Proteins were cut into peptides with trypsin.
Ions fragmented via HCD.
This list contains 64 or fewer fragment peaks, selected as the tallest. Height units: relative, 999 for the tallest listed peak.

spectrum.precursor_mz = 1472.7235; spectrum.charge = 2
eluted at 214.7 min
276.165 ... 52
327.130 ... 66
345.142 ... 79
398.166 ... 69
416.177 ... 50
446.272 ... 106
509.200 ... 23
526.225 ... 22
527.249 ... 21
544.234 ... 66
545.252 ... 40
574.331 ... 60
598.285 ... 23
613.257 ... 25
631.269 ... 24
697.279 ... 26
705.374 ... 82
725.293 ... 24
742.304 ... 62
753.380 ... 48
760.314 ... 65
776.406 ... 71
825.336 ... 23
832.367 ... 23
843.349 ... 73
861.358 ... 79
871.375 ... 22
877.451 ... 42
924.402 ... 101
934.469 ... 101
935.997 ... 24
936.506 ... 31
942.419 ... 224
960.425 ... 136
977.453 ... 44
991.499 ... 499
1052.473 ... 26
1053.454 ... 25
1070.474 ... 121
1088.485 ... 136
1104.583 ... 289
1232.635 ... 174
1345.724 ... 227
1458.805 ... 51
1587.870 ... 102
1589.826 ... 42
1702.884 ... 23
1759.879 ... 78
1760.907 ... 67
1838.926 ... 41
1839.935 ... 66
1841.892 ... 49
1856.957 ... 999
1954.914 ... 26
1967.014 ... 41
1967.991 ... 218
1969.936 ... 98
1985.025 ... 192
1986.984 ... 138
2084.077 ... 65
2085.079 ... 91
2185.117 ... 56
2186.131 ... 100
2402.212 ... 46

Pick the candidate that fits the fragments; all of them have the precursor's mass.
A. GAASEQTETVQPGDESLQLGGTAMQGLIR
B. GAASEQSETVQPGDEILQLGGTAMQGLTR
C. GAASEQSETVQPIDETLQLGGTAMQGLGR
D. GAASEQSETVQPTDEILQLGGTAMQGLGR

GAASEQSETVQPGDEILQLGGTAMQGLTR, candidate B. The matched b and y ions number 2 for A, 26 for B, 12 for C and 12 for D.

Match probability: 99%
Assignments:
y2: 276.165
internal SEQ-H2O: 327.130
internal SEQ: 345.142
b5-H2O: 398.166
b5: 416.177
y4: 446.272
b6-H2O: 526.225
b6: 544.234
y5: 574.331
b7-H2O: 613.257
b7: 631.269
y6: 705.374
b8-H2O: 742.304
b8: 760.314
y7: 776.406
b9-H2O: 843.349
b9: 861.358
y8: 877.451
y9: 934.469
b10-H2O: 942.419
b10: 960.425
y10: 991.499
b11-H2O: 1070.474
b11: 1088.485
y11: 1104.583
y12: 1232.635
y13: 1345.724
y14: 1458.805
y15: 1587.870
y16: 1702.884
y17: 1759.879
y18-H2O: 1838.926
y18-NH3: 1839.935
y18: 1856.957
y19-H2O: 1967.014
y19-NH3: 1967.991
y19: 1985.025
y20: 2084.077
y20 M+1: 2085.079
y21: 2185.117
y21 M+1: 2186.131